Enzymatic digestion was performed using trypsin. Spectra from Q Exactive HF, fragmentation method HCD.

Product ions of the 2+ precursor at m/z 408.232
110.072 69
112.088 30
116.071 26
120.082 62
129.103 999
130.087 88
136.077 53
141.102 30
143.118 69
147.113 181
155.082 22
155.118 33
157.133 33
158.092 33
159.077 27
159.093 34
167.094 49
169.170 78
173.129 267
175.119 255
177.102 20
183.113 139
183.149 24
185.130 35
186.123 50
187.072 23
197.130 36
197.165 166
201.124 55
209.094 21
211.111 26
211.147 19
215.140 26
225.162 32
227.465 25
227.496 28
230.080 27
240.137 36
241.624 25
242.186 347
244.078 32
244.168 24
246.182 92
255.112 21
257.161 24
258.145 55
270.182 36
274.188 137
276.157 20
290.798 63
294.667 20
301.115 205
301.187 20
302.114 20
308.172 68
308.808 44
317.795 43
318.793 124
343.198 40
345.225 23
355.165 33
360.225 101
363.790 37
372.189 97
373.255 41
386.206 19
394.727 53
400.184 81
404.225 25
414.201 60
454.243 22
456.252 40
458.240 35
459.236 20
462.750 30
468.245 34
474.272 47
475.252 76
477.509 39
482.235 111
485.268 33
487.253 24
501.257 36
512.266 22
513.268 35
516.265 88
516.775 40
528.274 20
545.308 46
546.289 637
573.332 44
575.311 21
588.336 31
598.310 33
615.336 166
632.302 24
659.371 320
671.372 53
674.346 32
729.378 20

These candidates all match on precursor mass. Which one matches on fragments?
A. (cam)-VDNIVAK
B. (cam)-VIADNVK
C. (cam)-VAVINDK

Select B ((cam)-VIADNVK). Matched fragment ions of the b and y series: 3 for A, 8 for B and 4 for C.

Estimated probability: 85%
Interpreted peaks:
- 129.10: a1
- 130.09: y1-NH3
- 147.11: y1
- 157.13: internal IA-CO
- 159.08: internal AD-CO
- 185.13: internal IA
- 187.07: internal AD
- 242.19: a2
- 246.18: y2
- 270.18: b2
- 301.12: internal ADN
- 343.20: y3-NH3
- 360.23: y3
- 400.18: internal ADNV
- 414.20: internal IADN
- 456.25: b4
- 475.25: y4
- 528.27: y5-H2O
- 546.29: y5
- 659.37: y6